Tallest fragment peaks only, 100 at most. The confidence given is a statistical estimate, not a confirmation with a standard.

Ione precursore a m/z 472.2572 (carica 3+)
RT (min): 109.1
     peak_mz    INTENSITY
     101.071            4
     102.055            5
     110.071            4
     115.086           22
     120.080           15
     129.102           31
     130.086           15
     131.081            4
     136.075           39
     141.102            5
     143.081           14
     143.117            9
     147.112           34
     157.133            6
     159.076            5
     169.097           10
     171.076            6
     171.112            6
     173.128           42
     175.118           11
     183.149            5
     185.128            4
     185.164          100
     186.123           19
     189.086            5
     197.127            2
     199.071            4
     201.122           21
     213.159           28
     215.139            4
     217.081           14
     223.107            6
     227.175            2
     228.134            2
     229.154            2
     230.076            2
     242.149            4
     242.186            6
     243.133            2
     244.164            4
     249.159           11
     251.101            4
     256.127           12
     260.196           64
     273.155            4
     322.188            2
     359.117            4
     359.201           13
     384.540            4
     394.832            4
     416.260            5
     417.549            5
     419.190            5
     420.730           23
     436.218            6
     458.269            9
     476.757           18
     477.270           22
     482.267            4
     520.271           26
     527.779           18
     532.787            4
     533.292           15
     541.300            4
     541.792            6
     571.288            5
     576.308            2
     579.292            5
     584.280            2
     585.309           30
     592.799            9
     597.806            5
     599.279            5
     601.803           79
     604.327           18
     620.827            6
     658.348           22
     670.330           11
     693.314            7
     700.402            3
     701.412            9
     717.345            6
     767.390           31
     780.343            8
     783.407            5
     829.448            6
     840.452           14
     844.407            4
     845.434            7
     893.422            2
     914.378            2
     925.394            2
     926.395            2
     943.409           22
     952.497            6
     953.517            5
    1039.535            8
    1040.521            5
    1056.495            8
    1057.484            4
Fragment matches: 147.112 y1+ +K, 260.196 y2+ +I, 533.292 y5+ +GTD, 604.327 y6+ +A, 767.390 y7+ +Y, 952.497 y8+ +K[+57.0215], 476.757 y8++, 1039.535 y9+ +S, 520.271 y9++, 601.803 y10++ +Y, 658.348 y11++ +L, 213.159 b2+ +VL, 129.102 y1-H2O+, 130.086 y1-NH3+, 242.186 y2-H2O+, 592.799 y10-H2O++, 185.164 a2+, 131.081 int. GT-CO, 159.076 int. GT, 189.086 int. TD-CO, 199.071 int. TD-H2O, 217.081 int. TD, 223.107 int. YS-CO, 251.101 int. YS, 273.155 int. SK[+57.0215], 436.218 int. YSK[+57.0215], 599.279 int. YSK[+57.0215]Y, 136.075 Y immonium
Call: VLYSK[+57.0215]YAGTDIK
Conf.: high
Calculated mass: 1413.7504 Da
Error: -0.4 ppm
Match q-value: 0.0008

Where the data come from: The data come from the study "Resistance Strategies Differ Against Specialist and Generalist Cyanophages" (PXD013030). Sample details: organism: Synechococcus; treatment: cyanophage infection. Digestion enzyme: trypsin. Measured on Q Exactive (HCD).